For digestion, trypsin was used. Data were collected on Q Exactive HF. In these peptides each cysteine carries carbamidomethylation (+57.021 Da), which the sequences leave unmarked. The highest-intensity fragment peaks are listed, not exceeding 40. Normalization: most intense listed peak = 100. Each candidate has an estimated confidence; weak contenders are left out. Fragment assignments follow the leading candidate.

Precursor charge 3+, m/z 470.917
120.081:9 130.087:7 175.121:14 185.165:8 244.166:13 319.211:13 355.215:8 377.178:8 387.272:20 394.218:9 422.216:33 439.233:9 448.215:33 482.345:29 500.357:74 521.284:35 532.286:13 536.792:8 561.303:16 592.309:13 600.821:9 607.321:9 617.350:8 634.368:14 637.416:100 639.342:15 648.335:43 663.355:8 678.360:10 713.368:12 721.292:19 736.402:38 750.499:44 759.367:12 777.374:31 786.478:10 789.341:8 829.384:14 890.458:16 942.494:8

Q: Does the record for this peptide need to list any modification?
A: No reportable modification.

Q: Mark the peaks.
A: y1 +R 175.121, y3 +SD 377.178, y4 +A 448.215, y5 +L 561.303, y6 +S 648.335, y7 +E 777.374, y8 +L 890.458, b4 422.216, b5 +V 521.284, b6 +L 634.368, y7-18 759.367, a4 394.218

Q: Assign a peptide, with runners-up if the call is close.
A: HANVVLESLASDR
Posterior probability: 0.99